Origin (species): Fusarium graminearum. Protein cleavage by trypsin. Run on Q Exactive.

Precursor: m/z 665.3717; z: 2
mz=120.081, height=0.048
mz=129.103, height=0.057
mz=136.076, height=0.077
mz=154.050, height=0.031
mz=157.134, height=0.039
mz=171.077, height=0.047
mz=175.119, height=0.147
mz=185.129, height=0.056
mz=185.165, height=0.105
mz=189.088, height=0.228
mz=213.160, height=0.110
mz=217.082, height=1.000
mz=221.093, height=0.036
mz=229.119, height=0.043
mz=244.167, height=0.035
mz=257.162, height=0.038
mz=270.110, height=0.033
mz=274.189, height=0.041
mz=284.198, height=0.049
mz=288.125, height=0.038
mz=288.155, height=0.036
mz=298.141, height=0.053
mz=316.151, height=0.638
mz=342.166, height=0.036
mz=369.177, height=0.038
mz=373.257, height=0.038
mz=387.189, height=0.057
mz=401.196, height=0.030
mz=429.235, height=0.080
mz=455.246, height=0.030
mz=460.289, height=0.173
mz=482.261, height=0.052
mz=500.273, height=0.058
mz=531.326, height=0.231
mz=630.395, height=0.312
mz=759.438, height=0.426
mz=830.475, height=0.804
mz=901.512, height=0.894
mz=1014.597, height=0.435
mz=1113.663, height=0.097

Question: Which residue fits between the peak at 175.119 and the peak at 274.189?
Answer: Here the gap is 99.070, a match for valine (V) with its residue mass of 99.068.

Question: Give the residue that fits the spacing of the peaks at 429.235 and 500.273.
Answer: Gap of 71.038 observed, consistent with residue mass 71.037 for alanine (A).

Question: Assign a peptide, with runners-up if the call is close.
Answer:
#1 SEVLAAEVASVVR (99%)

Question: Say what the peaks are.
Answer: {"157.134": "int(LA-CO)", "175.119": "y1", "185.129": "int(LA)", "185.165": "int(VL-CO)", "189.088": "a2", "213.160": "int(VL)", "217.082": "b2", "229.119": "int(EV)", "257.162": "y2-NH3", "274.189": "y2", "284.198": "int(VLA)", "288.155": "a3", "298.141": "b3-H2O", "316.151": "b3", "373.257": "y3", "387.189": "int(EVAS)", "429.235": "b4", "460.289": "y4", "482.261": "b5-H2O", "500.273": "b5", "531.326": "y5", "630.395": "y6", "759.438": "y7", "830.475": "y8", "901.512": "y9", "1014.597": "y10", "1113.663": "y11"}

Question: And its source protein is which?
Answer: Biotin carboxylase (MDCFG202_LOCUS409169, A0A9N8RJ53, Gibberella zeae), residues 2238 to 2250 (other genes whose proteins hold it: 1).

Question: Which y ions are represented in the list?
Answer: y1, y2, y3, y4, y5, y6, y7, y8, y9, y10 and y11.